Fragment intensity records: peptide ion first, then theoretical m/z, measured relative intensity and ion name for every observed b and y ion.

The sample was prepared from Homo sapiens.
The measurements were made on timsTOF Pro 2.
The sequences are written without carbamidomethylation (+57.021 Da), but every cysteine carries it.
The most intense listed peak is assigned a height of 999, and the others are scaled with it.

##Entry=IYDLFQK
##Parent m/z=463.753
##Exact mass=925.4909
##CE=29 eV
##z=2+
ProductMz  relative abundance  assignment
275.171  635  y2
277.155  343  b2
392.182  266  b3
422.240  329  y3
505.266  287  b4
535.324  308  y4
650.351  999  y5
813.414  521  y6

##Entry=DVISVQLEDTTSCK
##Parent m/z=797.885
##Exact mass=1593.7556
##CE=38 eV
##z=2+
ProductMz  relative abundance  assignment
307.143  529  y2
328.187  674  b3
394.175  874  y3
415.219  809  b4
514.287  430  b5
596.271  999  y5
642.346  539  b6
755.430  385  b7
840.340  220  y7
953.424  619  y8
999.499  744  b9
1081.483  535  y9
1267.583  759  y11

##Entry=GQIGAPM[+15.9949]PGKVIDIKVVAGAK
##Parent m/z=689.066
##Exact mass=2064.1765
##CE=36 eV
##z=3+
ProductMz  relative abundance  assignment
275.171  632  y3
299.171  478  b3
336.724  275  y7++
346.208  328  y4
356.193  309  b4
393.266  392  y8++
427.230  242  b5
445.277  95  y5
477.247  360  b10++
526.781  201  b11++
544.345  185  y6
649.414  256  y13++
672.440  434  y7
697.940  489  y14++
785.524  515  y8
819.984  999  y16++
855.503  242  y17++
884.013  455  y18++
900.551  215  y9
940.556  517  y19++
953.487  249  b10
1013.635  113  y10
1112.704  371  y11
1297.820  69  y13
1394.873  97  y14

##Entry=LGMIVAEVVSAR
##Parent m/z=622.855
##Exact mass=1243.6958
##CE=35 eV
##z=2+
ProductMz  relative abundance  assignment
415.237  447  b4
432.257  497  y4
531.325  999  y5
660.367  502  y6
731.405  536  y7
813.454  878  b8
830.473  453  y8
943.557  739  y9

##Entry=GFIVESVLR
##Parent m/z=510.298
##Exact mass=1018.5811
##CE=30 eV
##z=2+
ProductMz  relative abundance  assignment
318.181  910  b3
474.303  806  y4
603.346  774  y5
702.414  959  y6
815.499  999  y7